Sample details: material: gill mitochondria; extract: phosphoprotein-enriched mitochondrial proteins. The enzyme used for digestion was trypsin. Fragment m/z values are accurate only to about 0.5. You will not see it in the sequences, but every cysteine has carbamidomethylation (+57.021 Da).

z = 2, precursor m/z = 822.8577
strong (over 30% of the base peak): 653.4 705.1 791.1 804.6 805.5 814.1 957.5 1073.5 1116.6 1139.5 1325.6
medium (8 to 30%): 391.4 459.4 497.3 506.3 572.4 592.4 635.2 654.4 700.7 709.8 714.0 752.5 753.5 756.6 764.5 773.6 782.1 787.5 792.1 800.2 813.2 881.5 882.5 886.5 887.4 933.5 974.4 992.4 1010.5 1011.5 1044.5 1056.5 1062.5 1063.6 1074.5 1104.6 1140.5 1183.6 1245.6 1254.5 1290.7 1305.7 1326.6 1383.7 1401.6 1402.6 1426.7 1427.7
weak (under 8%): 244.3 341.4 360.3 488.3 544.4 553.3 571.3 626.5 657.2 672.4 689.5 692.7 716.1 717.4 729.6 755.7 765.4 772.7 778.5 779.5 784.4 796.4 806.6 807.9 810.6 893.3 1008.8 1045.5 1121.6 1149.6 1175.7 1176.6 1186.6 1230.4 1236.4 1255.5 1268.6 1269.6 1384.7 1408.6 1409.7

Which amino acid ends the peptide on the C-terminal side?
K (lysine).

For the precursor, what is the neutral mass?
1643.701 Da; that is (m/z − 1.00728) times 2.

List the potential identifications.
M[+15.9949]ATGEEEEVFDFPK [confident]

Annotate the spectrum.
p-H2O(2+) (814.1), y9 or b10 (1139.5), y12-H2O(2+) (705.1), y5 (653.4), y11 (1325.6), y12 (1426.7), y8 (1010.5), y4 or b5 (506.3), y7 (881.5), y11 iso1 (1326.6), y6 (752.5), y3 (391.4), y12(2+) (714.0), y12 iso1 (1427.7), b9 (992.4), b11 (1254.5), y5 iso1 (654.4), b12 (1401.6), b9-H2O (974.4), b12-H2O (1383.7), y8 iso1 (1011.5), b6 (635.2), y6 iso1 (753.5), b7 (764.5), y7 iso1 (882.5), b12 iso1 (1402.6), b11 iso1 (1255.5), y10 (1268.6), y12-NH3 (1409.7), b12-H2O iso1 (1384.7), b8 (893.3), b11-H2O (1236.4), y12-H2O (1408.6), y10 iso1 (1269.6), y2 (244.3), b7 iso1 (765.4)

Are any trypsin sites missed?
None were missed.

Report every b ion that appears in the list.
b6, b7, b8, b9, b11 and b12.

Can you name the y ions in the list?
y2, y3, y5, y6, y7, y8, y10, y11 and y12.